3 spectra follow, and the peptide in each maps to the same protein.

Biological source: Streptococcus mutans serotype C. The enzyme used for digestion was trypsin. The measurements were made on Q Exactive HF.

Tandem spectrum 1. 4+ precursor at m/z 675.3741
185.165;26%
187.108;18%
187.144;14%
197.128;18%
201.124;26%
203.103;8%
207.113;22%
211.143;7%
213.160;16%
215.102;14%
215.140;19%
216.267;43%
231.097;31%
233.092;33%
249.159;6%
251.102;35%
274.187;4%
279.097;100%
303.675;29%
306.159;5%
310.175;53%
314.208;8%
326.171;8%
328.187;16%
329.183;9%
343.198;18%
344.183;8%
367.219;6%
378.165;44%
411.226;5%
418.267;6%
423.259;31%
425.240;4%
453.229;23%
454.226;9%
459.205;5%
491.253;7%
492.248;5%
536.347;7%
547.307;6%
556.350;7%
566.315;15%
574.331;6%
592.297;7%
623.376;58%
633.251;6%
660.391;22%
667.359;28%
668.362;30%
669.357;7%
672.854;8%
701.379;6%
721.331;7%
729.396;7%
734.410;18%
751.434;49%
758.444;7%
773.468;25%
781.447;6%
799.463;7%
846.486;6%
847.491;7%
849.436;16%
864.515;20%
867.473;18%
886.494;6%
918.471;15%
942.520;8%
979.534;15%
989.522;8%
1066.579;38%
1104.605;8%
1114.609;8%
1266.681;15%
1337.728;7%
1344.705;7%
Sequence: YDVITEIDGKKVASISDLQSILYK
Posterior probability: 90%
Matched peaks: 279.097 b2; 623.376 y5; 310.175 y2; 751.434 y6; 378.165 b3; 1066.579 y9; 251.102 a2; 423.259 y3; 231.097 internal-TE; 303.675 y5-NH3²⁺; 201.124 internal-SI; 185.165 internal-VI-CO; 864.515 y7; 215.140 internal-IT; 734.410 y6-NH3; 197.128 internal-IT-H2O; 187.108 internal-DV-CO; 328.187 internal-DVI; 213.160 internal-VI; 979.534 y8; 1266.681 y11; 187.144 internal-IT-CO; 215.102 internal-DV; 329.183 internal-LQS; 672.854 b12-NH3²⁺; 1104.605 y20²⁺; 314.208 internal-VIT; 326.171 internal-ITE-H2O; 344.183 internal-ITE; 203.103 internal-TE-CO; 491.253 b4; 847.491 y7-NH3; 536.347 y4; 592.297 b5; 1337.728 y12; 1344.705 b12-NH3; 721.331 b6; 367.219 y6-H2O²⁺; 459.205 internal-TEID
Likely co-fragmented peptide: KVIDVYAAATQHVDQGMSLTLFMR, 4+, precursor 674.35. Ions: 306.159 y2; 453.229 y3; 566.315 y4; 667.359 y5; 867.473 y7

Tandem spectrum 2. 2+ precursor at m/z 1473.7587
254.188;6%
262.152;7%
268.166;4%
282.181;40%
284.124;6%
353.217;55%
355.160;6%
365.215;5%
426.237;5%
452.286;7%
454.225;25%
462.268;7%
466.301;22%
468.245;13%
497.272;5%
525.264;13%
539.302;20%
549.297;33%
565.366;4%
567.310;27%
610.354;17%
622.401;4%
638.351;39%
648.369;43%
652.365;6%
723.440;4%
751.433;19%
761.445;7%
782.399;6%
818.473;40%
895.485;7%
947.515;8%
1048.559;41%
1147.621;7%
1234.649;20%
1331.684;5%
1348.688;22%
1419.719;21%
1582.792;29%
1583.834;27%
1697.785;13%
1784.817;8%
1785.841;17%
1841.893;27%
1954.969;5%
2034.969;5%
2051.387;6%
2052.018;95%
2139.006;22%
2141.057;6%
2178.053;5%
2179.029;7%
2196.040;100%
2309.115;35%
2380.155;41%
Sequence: VGEPAIAIGSPLGSDYANSVTEGIVSSLSR
Posterior probability: 99%
Matched peaks: 2196.040 y22; 2052.018 y20; 353.217 internal-PAIA; 648.369 y6; 1048.559 y10; 2380.155 y24; 282.181 internal-PAI; 818.473 y8; 638.351 b7; 549.297 y5; 1582.792 y15; 1841.893 y18; 567.310 b6; 454.225 b5; 1348.688 y13; 466.301 internal-PAIAI; 1419.719 y14; 1234.649 y12; 751.433 b8; 610.354 a7; 947.515 y9; 462.268 y4; 1147.621 y11; 2179.029 y22-NH3; 895.485 b10; 262.152 y2; 761.445 y7; 355.160 internal-GEPA; 284.124 internal-GEP; 1954.969 y19; 2178.053 y22-H2O; 2034.969 y20-NH3; 1331.684 y13-NH3; 723.440 a8; 268.166 internal-PLG

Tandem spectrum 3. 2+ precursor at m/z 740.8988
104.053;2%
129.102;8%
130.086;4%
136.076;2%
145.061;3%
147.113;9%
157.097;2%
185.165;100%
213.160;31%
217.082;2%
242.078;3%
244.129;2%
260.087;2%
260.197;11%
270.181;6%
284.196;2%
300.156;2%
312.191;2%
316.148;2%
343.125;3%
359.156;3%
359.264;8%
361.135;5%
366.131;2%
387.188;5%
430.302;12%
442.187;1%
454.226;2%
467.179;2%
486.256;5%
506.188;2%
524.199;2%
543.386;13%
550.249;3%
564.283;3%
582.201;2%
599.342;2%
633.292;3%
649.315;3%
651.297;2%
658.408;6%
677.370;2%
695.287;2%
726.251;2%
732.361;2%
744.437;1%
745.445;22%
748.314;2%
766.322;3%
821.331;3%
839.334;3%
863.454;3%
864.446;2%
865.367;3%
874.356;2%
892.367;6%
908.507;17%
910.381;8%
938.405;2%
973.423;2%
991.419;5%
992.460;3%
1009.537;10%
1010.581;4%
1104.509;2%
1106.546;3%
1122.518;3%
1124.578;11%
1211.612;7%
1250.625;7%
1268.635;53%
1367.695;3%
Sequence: LVGSDTYSDLAVIK
Posterior probability: 99%
Matched peaks: 185.165 a2; 1268.635 y12; 213.160 b2; 745.445 y7; 908.507 y8; 543.386 y5; 430.302 y4; 260.197 y2; 1124.578 y10; 147.113 y1; 359.264 y3; 129.102 y1-H2O; 1211.612 y11; 1250.625 y12-H2O; 658.408 y6; 270.181 b3; 387.188 internal-SDLA; 361.135 internal-GSDT; 130.086 y1-NH3; 1367.695 y13; 242.078 internal-GSD-H2O; 145.061 internal-GS; 359.156 internal-VGSD; 284.196 internal-LAV; 136.076 imm(Y); 157.097 internal-VG; 300.156 internal-DLA; 260.087 internal-GSD; 366.131 internal-YSD; 217.082 internal-DT; 938.405 b9; 244.129 internal-VGS; 467.179 internal-SDTY; 454.226 b5-H2O; 316.148 internal-SDL

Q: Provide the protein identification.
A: Trypsin-like peptidase domain-containing protein (IGS65_007600, A0AAX1K1I7).

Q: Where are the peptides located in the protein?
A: LVGSDTYSDLAVIK (149-162), VGEPAIAIGSPLGSDYANSVTEGIVSSLSR (182-211), YDVITEIDGKKVASISDLQSILYK (346-369).

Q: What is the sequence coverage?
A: A total of 68 of 402 residues (17%).